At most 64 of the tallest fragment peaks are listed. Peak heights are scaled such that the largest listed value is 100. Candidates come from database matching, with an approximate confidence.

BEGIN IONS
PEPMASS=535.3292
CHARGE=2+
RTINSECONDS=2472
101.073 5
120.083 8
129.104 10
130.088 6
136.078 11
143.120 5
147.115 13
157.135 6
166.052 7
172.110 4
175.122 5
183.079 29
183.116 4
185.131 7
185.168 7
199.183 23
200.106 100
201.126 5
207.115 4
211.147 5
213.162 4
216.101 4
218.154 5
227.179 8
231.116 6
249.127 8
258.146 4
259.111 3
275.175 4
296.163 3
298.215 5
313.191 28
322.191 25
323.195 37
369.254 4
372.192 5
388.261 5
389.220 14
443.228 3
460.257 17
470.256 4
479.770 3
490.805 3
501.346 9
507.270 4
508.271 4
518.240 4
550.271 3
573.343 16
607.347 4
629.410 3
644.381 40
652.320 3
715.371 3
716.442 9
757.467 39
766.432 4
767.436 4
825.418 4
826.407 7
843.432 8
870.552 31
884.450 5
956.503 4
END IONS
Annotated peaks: 147.115 (y1+), 275.175 (y2+), 389.220 (y3+), 460.257 (y4+), 573.343 (y5+), 644.381 (y6+), 757.467 (y7+), 870.552 (y8+), 200.106 (b2+), 313.191 (b3+), 129.104 (y1-H2O+), 130.088 (y1-NH3+), 258.146 (y2-NH3+), 372.192 (y3-NH3+), 443.228 (y4-NH3+), 183.079 (b2-NH3+), 296.163 (b3-NH3+), 172.110 (a2+), 157.135 (internal IA-CO), 185.131 (internal IA), 199.183 (internal II-CO), 227.179 (internal II), 298.215 (internal IIA), 369.254 (internal IALA), 101.073 (imm Q)
Matches:
- AQIIALANQK	99%
PTMs: none; Mass error: +13.7 ppm; Explained intensity: 63%; Backbone bonds with an ion: 8 of 9; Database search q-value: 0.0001; Measured neutral mass: 1068.644 Da

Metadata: Experimental condition: material: bacterial cells; medium: meat simulation medium; time: exponential growth phase. The proteins were cleaved with trypsin. Fragmentation was carried out by HCD, with Q Exactive HF-X as the instrument.